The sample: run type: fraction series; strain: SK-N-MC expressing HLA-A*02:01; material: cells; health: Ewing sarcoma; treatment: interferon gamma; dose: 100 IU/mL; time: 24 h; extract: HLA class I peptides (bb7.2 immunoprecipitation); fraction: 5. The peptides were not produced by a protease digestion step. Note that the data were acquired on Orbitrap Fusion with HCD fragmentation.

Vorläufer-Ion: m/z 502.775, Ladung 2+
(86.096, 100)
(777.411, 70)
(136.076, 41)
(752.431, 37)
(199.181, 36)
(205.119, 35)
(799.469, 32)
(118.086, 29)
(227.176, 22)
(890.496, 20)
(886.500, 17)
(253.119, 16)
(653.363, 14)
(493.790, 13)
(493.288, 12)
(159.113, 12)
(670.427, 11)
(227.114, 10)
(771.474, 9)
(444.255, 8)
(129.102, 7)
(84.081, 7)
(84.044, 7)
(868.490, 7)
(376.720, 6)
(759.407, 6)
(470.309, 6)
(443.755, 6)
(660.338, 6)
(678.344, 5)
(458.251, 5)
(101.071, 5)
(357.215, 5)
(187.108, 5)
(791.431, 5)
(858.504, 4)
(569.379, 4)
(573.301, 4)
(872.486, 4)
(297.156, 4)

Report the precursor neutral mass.
Evaluating 2 × (m/z − 1.00728) gives 1003.535 Da.

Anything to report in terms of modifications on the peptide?
None to report.

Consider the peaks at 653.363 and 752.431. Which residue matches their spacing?
The difference is 99.068, which corresponds to valine (V), residue mass 99.068.

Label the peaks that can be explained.
253.12 y2 +YA, 357.22 b3 +KLD, 653.36 b6 +PAQ, 752.43 b7 +V, 376.72 b7(2+), 458.25 b8(2+) +Y, 297.16 internal-PAQ, 84.04 imm Q-NH3, 84.08 imm K-NH3, 86.10 imm L/I, 101.07 imm Q, 136.08 imm Y

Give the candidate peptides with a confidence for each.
{"KLDPAQVYA": "99%"}
Likely interfering peptide: ILSRVTESV (2+), giving 118.09 y1, 205.12 y2, 227.18 b2, 470.31 b4, 569.38 b5, 670.43 b6, 777.41 y7, 799.47 b7, 886.50 b8, 890.50 y8